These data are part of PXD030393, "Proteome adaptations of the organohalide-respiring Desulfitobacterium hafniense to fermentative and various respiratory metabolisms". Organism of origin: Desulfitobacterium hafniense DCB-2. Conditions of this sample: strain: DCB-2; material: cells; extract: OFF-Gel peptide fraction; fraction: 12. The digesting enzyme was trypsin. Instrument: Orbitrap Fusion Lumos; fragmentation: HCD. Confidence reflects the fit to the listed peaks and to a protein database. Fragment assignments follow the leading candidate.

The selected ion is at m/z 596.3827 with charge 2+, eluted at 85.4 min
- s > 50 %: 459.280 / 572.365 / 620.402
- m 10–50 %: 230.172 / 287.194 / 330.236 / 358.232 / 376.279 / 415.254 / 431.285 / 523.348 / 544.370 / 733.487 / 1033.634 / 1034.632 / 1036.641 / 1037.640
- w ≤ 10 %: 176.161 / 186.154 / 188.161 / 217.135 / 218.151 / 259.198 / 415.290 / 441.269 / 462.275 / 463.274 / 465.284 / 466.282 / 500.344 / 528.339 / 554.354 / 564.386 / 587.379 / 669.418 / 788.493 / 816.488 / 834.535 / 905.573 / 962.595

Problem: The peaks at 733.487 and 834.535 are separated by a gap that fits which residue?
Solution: With a residue mass of 101.048, threonine (T) matches the gap of 101.048.

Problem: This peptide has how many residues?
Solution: 7 amino acid residues.

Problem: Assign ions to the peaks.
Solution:
  230.172 tag ion
  259.198 a1
  287.194 b1
  330.236 a2
  358.232 b2
  376.279 y1
  431.285 a3
  441.269 b3-H2O
  459.280 b3
  523.348 y2
  544.370 a4
  554.354 b4-H2O
  572.365 b4
  587.379 parent-H2O²⁺
  620.402 y3
  669.418 b5
  733.487 y4
  788.493 a6
  816.488 b6
  834.535 y5
  905.573 y6

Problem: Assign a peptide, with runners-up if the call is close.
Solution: [TMT6plex]-GATLPFK[TMT6plex] (prob. 99%)

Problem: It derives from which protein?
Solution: Glycosyl transferase family 2 (Dhaf_4180, B8FTU6), residues 109 to 115.

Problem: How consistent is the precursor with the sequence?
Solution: The m/z should be 596.3787 in theory, so the error is +6.7 ppm.

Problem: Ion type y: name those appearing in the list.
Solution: y1, y2, y3, y4, y5 and y6.

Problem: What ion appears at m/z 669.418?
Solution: The signal at m/z 669.418 is annotated b5: the first 5 residues (GATLP), charge 1+.